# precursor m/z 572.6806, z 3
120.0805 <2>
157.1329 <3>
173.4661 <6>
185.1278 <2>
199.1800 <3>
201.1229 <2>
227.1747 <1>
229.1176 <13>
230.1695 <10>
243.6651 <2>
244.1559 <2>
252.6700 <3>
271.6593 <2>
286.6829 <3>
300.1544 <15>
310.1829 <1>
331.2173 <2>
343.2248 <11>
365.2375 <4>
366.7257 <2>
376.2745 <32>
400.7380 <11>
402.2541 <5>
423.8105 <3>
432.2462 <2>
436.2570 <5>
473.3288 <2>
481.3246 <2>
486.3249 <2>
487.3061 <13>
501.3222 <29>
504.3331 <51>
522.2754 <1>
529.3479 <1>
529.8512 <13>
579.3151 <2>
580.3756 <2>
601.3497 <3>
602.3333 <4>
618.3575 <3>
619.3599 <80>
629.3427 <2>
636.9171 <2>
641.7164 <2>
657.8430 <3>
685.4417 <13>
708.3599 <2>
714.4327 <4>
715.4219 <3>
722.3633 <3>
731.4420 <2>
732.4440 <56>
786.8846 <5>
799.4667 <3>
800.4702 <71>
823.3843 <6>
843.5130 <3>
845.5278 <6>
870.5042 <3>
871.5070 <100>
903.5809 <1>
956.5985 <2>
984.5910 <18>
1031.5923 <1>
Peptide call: [+229.1629]-TAVALDAILN[+0.9840]QK[+229.1629]
Confidence: secure, 99%
Modified residues: a TMT 6/10/11-plex tag on the N-terminus, deamidation on N10 and a TMT 6/10/11-plex tag on K12
Chemical formula: C71[13C]8H136N16[15N]2O23
Theoretical neutral mass: 1715.0235 Da
Explained intensity: 84%
Backbone bonds with an ion: 10 of 11
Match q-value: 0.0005
Protein match: ATP synthase subunit alpha (CTHT_0073120, G0SHR7)
Taxon: Chaetomium thermophilum
Order not shown by the fragments: A4-L5
Marked peaks:
157.13  int(AL-CO)
185.13  int(AL)
199.18  int(IL-CO)
201.12  int(LD-CO)
227.17  int(IL)
229.12  int(LD)
230.17  whole tag
244.16  y2-NH3++
252.67  y2++
300.15  int(ALD)
310.18  y3++
331.22  b1
366.73  y4++
376.27  y1
402.25  b2
473.33  a3
486.32  y2-H2O
487.31  y2-NH3
501.32  b3
504.33  y2
601.35  y3-H2O
602.33  y3-NH3
619.36  y3
685.44  b5
714.43  y4-H2O
715.42  y4-NH3
732.44  y4
800.47  b6
843.51  a7
845.53  y5
871.51  b7
956.60  a8
984.59  b8
1031.59  y7

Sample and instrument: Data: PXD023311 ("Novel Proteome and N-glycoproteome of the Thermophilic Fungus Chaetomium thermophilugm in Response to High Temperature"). Sample species: Thermochaetoides thermophila. Recorded for this sample: strain: CGMCC 3.17990; material: mycelium; medium: CCM medium; time: 3 days growth; temperature: 30, 50 and 55 °C mixed in one TMT set; fraction: 5. The proteins had been digested by trypsin. Fragmentation by HCD; spectra measured on Q Exactive Plus.